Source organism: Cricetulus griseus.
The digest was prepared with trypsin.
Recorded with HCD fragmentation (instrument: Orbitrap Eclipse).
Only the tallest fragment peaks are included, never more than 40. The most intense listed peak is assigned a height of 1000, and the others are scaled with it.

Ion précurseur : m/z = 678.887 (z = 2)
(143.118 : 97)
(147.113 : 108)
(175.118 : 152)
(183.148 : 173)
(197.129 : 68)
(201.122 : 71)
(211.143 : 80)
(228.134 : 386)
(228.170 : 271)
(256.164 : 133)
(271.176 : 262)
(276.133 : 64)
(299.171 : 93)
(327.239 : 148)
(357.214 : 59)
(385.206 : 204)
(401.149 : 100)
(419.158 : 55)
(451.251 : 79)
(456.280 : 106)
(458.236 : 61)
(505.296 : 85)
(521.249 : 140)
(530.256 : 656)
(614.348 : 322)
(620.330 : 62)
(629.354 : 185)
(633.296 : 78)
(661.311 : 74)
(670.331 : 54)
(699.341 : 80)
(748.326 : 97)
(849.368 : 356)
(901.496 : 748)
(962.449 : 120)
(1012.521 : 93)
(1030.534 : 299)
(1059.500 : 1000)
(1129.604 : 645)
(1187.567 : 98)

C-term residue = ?
K = lysine.

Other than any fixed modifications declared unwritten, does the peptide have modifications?
No reportable modification.

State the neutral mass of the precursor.
First m/z − 1.00728, then × 2: 1355.759 Da.

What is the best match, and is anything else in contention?
VKVEPAIDTSGIK, high

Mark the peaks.
147.113 y1 | 211.143 b2-NH3 | 228.170 b2 | 327.239 b3 | 357.214 int(KVE) | 451.251 y9^2 | 456.280 b4 | 505.296 y5 | 629.354 y12^2 | 901.496 y9 | 1012.521 y10-H2O | 1030.534 y10 | 1129.604 y11
Likely interfering peptide: GLGAPLTDDQQSR (2+), giving 175.118 y1 | 228.134 b3 | 299.171 b4 | 633.296 y5 | 849.368 y7 | 962.449 y8 | 1059.500 y9 | 1187.567 y11